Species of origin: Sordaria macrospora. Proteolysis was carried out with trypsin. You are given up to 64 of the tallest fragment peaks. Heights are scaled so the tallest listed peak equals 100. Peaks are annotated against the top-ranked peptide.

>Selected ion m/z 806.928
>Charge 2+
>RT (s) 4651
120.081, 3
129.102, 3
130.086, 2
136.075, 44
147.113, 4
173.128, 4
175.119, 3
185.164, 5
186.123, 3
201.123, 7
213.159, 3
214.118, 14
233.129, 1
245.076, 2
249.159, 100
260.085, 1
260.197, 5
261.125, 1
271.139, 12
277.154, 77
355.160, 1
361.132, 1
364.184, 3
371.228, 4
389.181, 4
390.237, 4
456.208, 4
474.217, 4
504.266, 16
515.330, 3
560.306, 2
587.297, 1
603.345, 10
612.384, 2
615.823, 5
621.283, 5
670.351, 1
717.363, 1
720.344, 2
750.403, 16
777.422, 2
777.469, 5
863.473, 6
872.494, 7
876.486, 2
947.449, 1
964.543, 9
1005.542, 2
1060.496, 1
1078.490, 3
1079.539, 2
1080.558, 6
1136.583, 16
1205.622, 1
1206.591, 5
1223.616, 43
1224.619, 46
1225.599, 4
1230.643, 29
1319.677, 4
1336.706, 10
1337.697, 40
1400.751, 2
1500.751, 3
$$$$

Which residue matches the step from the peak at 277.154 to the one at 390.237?
The spacing of 113.083 matches leucine or isoleucine (L/I), whose residue mass is 113.084.

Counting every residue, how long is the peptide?
Length: 14 residues.

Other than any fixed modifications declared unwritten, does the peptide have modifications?
No modifications to list.

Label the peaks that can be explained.
147.113 [y1 +K], 260.197 [y2 +L], 504.266 [y4 +DE], 750.403 [y6 +FV], 964.543 [y8 +TL], 1136.583 [y10 +GD], 1223.616 [y11 +S], 1336.706 [y12 +I], 277.154 [b2 +IY], 390.237 [b3 +I], 1224.619 [b11], 129.102 [y1-H2O], 130.086 [y1-NH3], 371.228 [y3-H2O], 1319.677 [y12-NH3], 1206.591 [b11-H2O], 249.159 [a2], 173.128 [int IS-CO], 201.123 [int IS], 245.076 [int DE], 364.184 [int YIS], 120.081 [F immonium], 136.075 [Y immonium]

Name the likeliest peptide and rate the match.
IYISGDTLFVDELK (almost certain, 99%)
Looks chimeric with: NVGIPQEVFDQVIR, 2+, precursor 807.44. Ions: 175.119 [y1], 214.118 [b2], 271.139 [b3], 515.330 [y4], 777.422 [y6], 1005.542 [y8], 1230.643 [y10], 1400.751 [y12]